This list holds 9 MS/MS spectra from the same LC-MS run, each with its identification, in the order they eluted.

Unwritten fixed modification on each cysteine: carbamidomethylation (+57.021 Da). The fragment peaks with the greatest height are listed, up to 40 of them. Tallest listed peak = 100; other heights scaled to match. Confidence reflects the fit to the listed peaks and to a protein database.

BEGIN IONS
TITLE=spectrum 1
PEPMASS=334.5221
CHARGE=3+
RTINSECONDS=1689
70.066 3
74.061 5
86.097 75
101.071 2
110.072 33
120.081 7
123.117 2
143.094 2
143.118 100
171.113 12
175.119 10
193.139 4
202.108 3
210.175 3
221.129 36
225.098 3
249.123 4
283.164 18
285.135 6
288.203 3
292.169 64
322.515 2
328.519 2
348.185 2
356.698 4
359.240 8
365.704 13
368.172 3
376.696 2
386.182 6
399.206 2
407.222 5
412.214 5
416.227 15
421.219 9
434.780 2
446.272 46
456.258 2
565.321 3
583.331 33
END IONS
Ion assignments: immonium T at 74.061 | immonium L/I at 86.097 | immonium H at 110.072 | immonium F at 120.081 | a2 at 143.118 | b2 at 171.113 | y1 at 175.119 | internal TF-28 at 221.129 | internal HS at 225.098 | internal TF at 249.123 | y5-18(2+) at 283.164 | internal FH at 285.135 | y2 at 288.203 | y5(2+) at 292.169 | p-18(3+) at 328.519 | y6-18(2+) at 356.698 | y3 at 359.240 | y6(2+) at 365.704 | internal TFH-18 at 368.172 | internal TFH at 386.182 | y7-18(2+) at 407.222 | y7(2+) at 416.227 | y4 at 446.272 | y5-18 at 565.321 | y5 at 583.331
Top candidate: GLTFHSALR (near certain)
Elemental formula: C45H72N14O12 | Bonds covered: 7 of 8 | Source protein: DNA-directed RNA polymerase subunit beta (rpoB, Q0K606) | Neutral mass: 1000.544 Da

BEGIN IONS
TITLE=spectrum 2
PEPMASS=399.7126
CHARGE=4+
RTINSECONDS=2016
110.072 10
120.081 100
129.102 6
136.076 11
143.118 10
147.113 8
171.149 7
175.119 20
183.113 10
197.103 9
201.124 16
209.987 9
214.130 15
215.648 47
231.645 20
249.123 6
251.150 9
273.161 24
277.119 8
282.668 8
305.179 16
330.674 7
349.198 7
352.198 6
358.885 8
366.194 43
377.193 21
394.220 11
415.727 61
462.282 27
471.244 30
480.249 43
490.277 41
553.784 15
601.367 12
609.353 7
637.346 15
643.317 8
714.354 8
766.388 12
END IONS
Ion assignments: immonium F at 120.081 | immonium Y at 136.076 | y1 at 175.119 | b2-17 at 197.103 | b2 at 214.130 | y3(2+) at 215.648 | internal FE-28 at 249.123 | y4(2+) at 273.161 | internal FE at 277.119 | y5(2+) at 330.674 | a3 at 349.198 | y6(2+) at 366.194 | b3 at 377.193 | y7(2+) at 415.727 | a4 at 462.282 | y8-18(2+) at 471.244 | y8(2+) at 480.249 | b4 at 490.277 | y9(2+) at 553.784 | a5 at 609.353 | b5 at 637.346 | y5-17 at 643.317 | y6-17 at 714.354 | b6 at 766.388
Top candidate: GRYIFEVADDVRR (near certain)
Elemental formula: C70H110N22O21 | Bonds covered: 10 of 12 | Source protein: Uncharacterized protein (PHG304, Q7WX38) | Neutral mass: 1594.821 Da

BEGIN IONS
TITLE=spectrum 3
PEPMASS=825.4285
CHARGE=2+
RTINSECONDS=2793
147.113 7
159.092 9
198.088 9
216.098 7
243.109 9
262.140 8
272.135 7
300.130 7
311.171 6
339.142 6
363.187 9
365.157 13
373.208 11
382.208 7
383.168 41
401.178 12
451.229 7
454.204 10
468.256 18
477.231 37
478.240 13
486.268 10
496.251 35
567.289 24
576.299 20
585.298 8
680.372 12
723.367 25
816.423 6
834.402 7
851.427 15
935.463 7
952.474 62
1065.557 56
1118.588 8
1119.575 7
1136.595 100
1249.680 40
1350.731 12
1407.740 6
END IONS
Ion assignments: y1 at 147.113 | internal NT-18 at 198.088 | internal NT at 216.098 | b4 at 243.109 | y2 at 262.140 | a5 at 272.135 | b5 at 300.130 | y3 at 363.187 | b6-18 at 383.168 | b6 at 401.178 | y4 at 477.231 | b7-18 at 496.251 | b8-18 at 567.289 | y5 at 576.299 | b8 at 585.298 | b9-18 at 680.372 | y6 at 723.367 | p-18(2+) at 816.423 | y7-17 at 834.402 | y7 at 851.427 | y8 at 952.474 | y9 at 1065.557 | y10-18 at 1118.588 | y10-17 at 1119.575 | y10 at 1136.595 | y11 at 1249.680 | y12 at 1350.731 | y13 at 1407.740
Top candidate: GGAGGTIALTQFVNTDK (near certain)
Elemental formula: C71H116N20O25 | Bonds covered: 13 of 16 | Source protein: Probable extra-cytoplasmic solute receptor,putative component of transport system, tripartite tricarboxylate transport (TTT) family (H16_A3718, Q0K5E7) | Neutral mass: 1648.842 Da

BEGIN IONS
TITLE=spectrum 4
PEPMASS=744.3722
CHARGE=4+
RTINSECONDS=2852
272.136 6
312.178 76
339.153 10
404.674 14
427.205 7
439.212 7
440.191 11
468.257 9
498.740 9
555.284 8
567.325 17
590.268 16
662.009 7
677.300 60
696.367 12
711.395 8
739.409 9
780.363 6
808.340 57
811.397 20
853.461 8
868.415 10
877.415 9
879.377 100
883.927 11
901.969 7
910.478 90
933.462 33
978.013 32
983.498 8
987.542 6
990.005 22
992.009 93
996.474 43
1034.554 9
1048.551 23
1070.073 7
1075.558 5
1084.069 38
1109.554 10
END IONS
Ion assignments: b2 at 272.136 | y2 at 312.178 | y5(2+) at 339.153 | y6(2+) at 404.674 | y3 at 427.205 | y7(2+) at 440.191 | b4 at 468.257 | b9(2+) at 498.740 | b10(2+) at 555.284 | b5 at 567.325 | y4 at 590.268 | y5 at 677.300 | b6 at 696.367 | b13(2+) at 739.409 | y6 at 808.340 | b7 at 811.397 | b15(2+) at 853.461 | b8 at 868.415 | y7 at 879.377 | y14(2+) at 883.927 | b16-17(2+) at 901.969 | b16(2+) at 910.478 | y15(2+) at 933.462 | b17-17(2+) at 983.498 | y16(2+) at 990.005 | b17(2+) at 992.009 | b9 at 996.474 | b18(2+) at 1048.551 | b19-17(2+) at 1075.558 | b19(2+) at 1084.069 | b10 at 1109.554
Top candidate: DRPVVEDGQIVIRPMNYLAMSYDHR (near certain)
Elemental formula: C129H204N38O39S2 | Bonds covered: 19 of 24 | Source protein: Dihydrolipoyllysine-residue succinyltransferase component of 2-oxoglutarate dehydrogenase complex (sucB, P52993) | Neutral mass: 2973.460 Da

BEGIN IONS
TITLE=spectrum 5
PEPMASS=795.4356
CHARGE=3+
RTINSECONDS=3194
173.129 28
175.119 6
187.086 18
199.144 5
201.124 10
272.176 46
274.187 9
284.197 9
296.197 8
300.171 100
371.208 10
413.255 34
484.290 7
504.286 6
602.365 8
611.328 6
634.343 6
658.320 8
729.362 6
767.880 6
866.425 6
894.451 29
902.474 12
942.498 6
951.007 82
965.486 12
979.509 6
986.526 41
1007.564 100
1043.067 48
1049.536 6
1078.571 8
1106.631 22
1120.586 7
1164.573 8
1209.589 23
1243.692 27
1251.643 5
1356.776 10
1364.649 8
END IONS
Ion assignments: internal SL-28 at 173.129 | y1 at 175.119 | internal SL at 201.124 | a2 at 272.176 | y2 at 274.187 | internal VPV at 296.197 | b2 at 300.171 | internal WLA at 371.208 | b3 at 413.255 | b4 at 484.290 | y9(2+) at 504.286 | y5 at 611.328 | internal PSCSLL at 658.320 | y16(2+) at 902.474 | y17-17(2+) at 942.498 | y17(2+) at 951.007 | y18(2+) at 986.526 | y9 at 1007.564 | y19(2+) at 1043.067 | y10 at 1106.631 | y11 at 1243.692 | y12 at 1356.776
Top candidate: LWLAPSCSLLHVPVSLAHEVR (near certain)
Elemental formula: C109H174N30O28S | Bonds covered: 11 of 20 | Source protein: 5-methyltetrahydropteroyltriglutamate--homocysteine methyltransferase (metE, Q0K0V6) | Neutral mass: 2383.285 Da

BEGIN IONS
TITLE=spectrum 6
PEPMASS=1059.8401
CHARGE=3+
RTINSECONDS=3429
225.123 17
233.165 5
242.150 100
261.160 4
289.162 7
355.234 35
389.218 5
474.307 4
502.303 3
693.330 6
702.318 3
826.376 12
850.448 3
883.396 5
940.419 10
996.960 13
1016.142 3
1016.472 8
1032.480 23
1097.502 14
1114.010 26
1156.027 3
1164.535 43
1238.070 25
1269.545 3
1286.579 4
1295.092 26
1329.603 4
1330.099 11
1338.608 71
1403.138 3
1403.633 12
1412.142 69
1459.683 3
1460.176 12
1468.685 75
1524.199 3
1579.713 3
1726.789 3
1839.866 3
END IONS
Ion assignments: b2-17 at 225.123 | internal LF-28 at 233.165 | b2 at 242.150 | internal LF at 261.160 | y2 at 289.162 | b3 at 355.234 | internal QLF at 389.218 | a4 at 474.307 | b4 at 502.303 | y5 at 693.330 | y13(2+) at 826.376 | b7 at 850.448 | y14(2+) at 883.396 | y15(2+) at 940.419 | y16(2+) at 996.960 | y17(2+) at 1032.480 | y8 at 1097.502 | y18(2+) at 1114.010 | y19-17(2+) at 1156.027 | y19(2+) at 1164.535 | y20(2+) at 1238.070 | y10 at 1269.545 | y21-17(2+) at 1286.579 | y21(2+) at 1295.092 | y22-18(2+) at 1329.603 | y22-17(2+) at 1330.099 | y22(2+) at 1338.608 | y23-18(2+) at 1403.138 | y23-17(2+) at 1403.633 | y23(2+) at 1412.142 | y24-18(2+) at 1459.683 | y24-17(2+) at 1460.176 | y24(2+) at 1468.685 | y25-17(2+) at 1524.199
Top candidate: LQLFSNFTYALNNPERGDQFEQFENR (near certain)
Elemental formula: C142H205N39O45 | Bonds covered: 16 of 25 | Neutral mass: 3176.498 Da

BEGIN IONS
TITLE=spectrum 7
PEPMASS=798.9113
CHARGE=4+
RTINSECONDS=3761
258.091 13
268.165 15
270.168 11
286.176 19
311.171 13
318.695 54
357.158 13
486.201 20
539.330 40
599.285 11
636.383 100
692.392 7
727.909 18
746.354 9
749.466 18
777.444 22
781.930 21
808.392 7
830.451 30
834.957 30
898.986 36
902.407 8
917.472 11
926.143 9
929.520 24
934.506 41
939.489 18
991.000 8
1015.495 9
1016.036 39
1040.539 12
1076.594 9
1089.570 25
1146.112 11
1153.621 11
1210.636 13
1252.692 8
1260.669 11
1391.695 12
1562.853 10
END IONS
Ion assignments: internal PC at 258.091 | b3-18 at 268.165 | y5(2+) at 270.168 | b3 at 286.176 | y6(2+) at 318.695 | internal PCV at 357.158 | internal PCVE at 486.201 | y5 at 539.330 | internal PCVEL at 599.285 | y6 at 636.383 | y12(2+) at 692.392 | y13(2+) at 727.909 | internal PCVELF at 746.354 | y7 at 749.466 | y14(2+) at 777.444 | y15(2+) at 834.957 | y16(2+) at 898.986 | b8 at 902.407 | y24(3+) at 926.143 | y17(2+) at 934.506 | b9 at 1015.495 | y18(2+) at 1016.036 | y19(2+) at 1089.570 | y20(2+) at 1146.112 | y21(2+) at 1210.636
Top candidate: VVSMPCVELFYAQDVAYRDTVLPPGLPR (near certain)
Elemental formula: C145H226N36O41S2 | Bonds covered: 15 of 27 | Source protein: Transketolase, chromosomal (cbbTC, P21725) | Neutral mass: 3191.616 Da

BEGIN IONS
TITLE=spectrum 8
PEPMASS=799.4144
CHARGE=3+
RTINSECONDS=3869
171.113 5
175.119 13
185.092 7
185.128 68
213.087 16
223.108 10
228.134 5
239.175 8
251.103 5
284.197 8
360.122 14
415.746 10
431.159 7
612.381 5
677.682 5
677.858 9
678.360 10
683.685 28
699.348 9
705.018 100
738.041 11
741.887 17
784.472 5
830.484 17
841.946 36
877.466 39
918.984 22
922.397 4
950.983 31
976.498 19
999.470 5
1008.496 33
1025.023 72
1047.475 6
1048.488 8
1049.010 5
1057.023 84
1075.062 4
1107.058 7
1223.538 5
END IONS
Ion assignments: internal AV at 171.113 | y1 at 175.119 | internal PD-28 at 185.092 | b2 at 185.128 | internal PD at 213.087 | b3 at 284.197 | internal PDM(ox) at 360.122 | y7(2+) at 415.746 | internal PDM(ox)A at 431.159 | y11(2+) at 677.858 | y11(2+)+i at 678.360 | y18(3+) at 705.018 | y19(3+) at 738.041 | y12(2+) at 741.887 | y7 at 830.484 | y14(2+) at 841.946 | y15(2+) at 877.466 | y16-64(2+) at 918.984 | y16(2+) at 950.983 | y17-64(2+) at 976.498 | y17(2+) at 1008.496 | y18-64(2+) at 1025.023 | y18(2+) at 1057.023
Top candidate: LAVPDM(ox)ASLQYVFDAVSEIRR (near certain)
Elemental formula: C106H170N28O33S | Bonds covered: 10 of 20 | Source protein: Uroporphyrinogen decarboxylase (hemE, Q0K5N1) | Neutral mass: 2395.221 Da

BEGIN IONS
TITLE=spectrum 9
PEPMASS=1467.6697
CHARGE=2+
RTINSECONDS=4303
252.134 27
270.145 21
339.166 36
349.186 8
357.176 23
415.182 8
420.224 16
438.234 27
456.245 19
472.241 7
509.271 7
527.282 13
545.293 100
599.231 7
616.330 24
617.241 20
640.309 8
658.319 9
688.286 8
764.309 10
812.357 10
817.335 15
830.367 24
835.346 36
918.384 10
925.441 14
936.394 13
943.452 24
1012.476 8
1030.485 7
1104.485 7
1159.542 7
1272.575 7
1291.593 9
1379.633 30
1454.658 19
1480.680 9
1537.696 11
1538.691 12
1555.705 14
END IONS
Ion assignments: internal APT-18 at 252.134 | internal APT at 270.145 | internal PTAS at 357.176 | internal TPTD at 415.182 | internal PTASV at 456.245 | b5 at 472.241 | y6-18 at 527.282 | y6 at 545.293 | y7 at 616.330 | internal PTDTSD at 617.241 | b6-18 at 640.309 | b6 at 658.319 | b8-18 at 812.357 | b8 at 830.367 | b9-18 at 925.441 | b9 at 943.452 | b10-18 at 1012.476 | b10 at 1030.485 | b11-18 at 1159.542 | b12 at 1291.593 | y14 at 1379.633 | b13 at 1454.658 | y15 at 1480.680 | b14-18 at 1537.696 | b14-17 at 1538.691 | b14 at 1555.705
Top candidate: AALDTWGDISFNYTPTDTSDFAPTASVA (very likely)
Elemental formula: C131H188N30O47 | Bonds covered: 10 of 27 | Neutral mass: 2933.325 Da

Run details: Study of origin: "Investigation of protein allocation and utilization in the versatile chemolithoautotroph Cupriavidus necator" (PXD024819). Organism of origin: Cupriavidus necator H16. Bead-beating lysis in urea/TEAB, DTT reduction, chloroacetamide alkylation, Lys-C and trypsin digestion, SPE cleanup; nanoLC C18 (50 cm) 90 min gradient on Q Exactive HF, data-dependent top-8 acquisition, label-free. Sample conditions: strain: H16 (DSM 428); genome: GCA_000009285.2; material: whole cells; setting: chemostat steady state; medium: minimal medium, ammonium limitation (fructose carbon source); dilution rate: 0.20 per hour. Proteins were digested with trypsin. How were the spectra acquired? On Q Exactive HF, using HCD.